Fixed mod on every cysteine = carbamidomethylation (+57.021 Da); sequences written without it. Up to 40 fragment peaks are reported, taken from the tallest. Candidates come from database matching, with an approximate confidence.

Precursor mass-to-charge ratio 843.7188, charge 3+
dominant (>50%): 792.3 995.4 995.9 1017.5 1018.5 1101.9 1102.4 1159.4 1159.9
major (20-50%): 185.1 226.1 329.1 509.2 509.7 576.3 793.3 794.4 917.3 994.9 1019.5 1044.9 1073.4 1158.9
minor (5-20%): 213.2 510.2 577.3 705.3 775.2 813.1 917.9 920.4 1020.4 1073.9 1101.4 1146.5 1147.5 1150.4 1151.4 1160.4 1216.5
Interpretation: VLDGGVGVFCGSGGVEPQSETNWR with a sodium ion in place of a proton (+21.982 Da) (unlocalised)
Assignment confidence: possible, 40%
Competing matches: something else - possible, 60%
Precursor neutral mass: 2528.135 Da
Fragment matches: 185.1 [a2], 213.2 [b2], 509.2 [y8(2+)], 576.3 [y4], 577.3 [y4 13C], 705.3 [y5], 775.2 [y6-NH3], 792.3 [y6], 917.3 [y16(2+)], 920.4 [y7], 995.4 [y18(2+)], 1017.5 [y8], 1044.9 [y19(2+)], 1073.4 [y20(2+)], 1101.9 [y21(2+)], 1159.4 [y22(2+)]

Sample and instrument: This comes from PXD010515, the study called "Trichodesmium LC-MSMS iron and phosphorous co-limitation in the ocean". The material is from Trichodesmium erythraeum IMS101. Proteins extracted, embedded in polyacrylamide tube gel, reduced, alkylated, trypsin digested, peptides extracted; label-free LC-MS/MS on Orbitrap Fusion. The sample: strain: IMS101. Proteins were subjected to digestion with trypsin. Instrument = Orbitrap Fusion. Fragment tolerance: 0.5 m/z.